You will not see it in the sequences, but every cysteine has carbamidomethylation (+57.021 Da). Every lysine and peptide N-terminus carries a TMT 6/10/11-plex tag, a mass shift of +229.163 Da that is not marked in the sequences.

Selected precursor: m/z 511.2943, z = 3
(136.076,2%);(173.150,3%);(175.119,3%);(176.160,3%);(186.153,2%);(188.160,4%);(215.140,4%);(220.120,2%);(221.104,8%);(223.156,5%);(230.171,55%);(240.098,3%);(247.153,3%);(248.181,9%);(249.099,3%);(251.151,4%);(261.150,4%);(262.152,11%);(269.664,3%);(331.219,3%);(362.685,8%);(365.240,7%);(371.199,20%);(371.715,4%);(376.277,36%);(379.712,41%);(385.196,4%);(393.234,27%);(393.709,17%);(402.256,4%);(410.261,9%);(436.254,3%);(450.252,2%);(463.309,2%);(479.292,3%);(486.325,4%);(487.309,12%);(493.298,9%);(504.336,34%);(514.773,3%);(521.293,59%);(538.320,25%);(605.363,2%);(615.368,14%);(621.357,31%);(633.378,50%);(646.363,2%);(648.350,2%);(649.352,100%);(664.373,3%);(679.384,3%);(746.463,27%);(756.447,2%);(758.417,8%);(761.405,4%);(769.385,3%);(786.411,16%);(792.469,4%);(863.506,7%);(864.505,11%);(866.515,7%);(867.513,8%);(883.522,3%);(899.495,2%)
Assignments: 376.277 is y1; 504.336 is y2; 633.378 is y3; 746.463 is y4; 883.522 is y5; 393.234 is b1; 521.293 is b2; 649.352 is b3; 786.411 is b4; 393.709 is b4^2; 899.495 is b5; 450.252 is b5^2; 514.773 is b6^2; 486.325 is y2-H2O; 487.309 is y2-NH3; 615.368 is y3-H2O; 769.385 is b4-NH3; 385.196 is b4-NH3^2; 365.240 is a1; 493.298 is a2; 621.357 is a3; 758.417 is a4; 223.156 is HL-CO internal; 251.151 is HL internal; 136.076 is Y immonium; 230.171 is whole tag
Best hit: YQQHLEQK
Posterior probability: 99%
Close rivals: none found
Chemical formula: C63[13C]8H112N16[15N]2O19 | Share of listed intensity explained: 69% | Backbone bonds with an ion: 7 of 7 | Organism: Mus musculus | Measured neutral mass: 1530.861 Da | Stretches of unproven order: none

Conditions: The sample comes from Mus musculus. Sample conditions: material: spinal cord, Triton X-100 insoluble fraction; extract: 0.5% Triton X-100 insoluble fraction. Protease used: trypsin. The instrument was Orbitrap Fusion Lumos.